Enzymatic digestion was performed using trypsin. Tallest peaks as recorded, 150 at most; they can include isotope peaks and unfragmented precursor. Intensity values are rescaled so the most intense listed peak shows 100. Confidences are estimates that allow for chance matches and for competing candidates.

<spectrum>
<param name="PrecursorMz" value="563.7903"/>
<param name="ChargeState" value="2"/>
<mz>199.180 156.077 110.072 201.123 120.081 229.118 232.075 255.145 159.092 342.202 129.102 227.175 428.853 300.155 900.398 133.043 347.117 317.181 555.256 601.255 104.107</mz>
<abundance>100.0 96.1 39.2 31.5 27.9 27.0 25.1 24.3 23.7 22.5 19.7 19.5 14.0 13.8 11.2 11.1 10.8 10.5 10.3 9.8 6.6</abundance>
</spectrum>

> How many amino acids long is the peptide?
A total of 9 residues.

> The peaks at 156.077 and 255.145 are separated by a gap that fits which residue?
They sit 99.068 apart, and that matches valine (V) (residue mass 99.068).

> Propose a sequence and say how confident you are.
LLDIAC[Carbamidomethyl]WVH (firm, 99%)

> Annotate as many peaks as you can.
156.077: y1, 255.145: y2, 601.255: y4, 900.398: y7, 227.175: b2, 342.202: b3, 199.180: a2, 201.123: int(LD-28), 229.118: int(LD), 232.075: int(AC[Carbamidomethyl]), 300.155: int(DIA), 347.117: int(C[Carbamidomethyl]W), 110.072: imm. H, 133.043: imm. C(cam), 159.092: imm. W

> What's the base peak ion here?
That peak, m/z 199.180, is a2: the first 2 residues (LL), charge 1+, minus CO.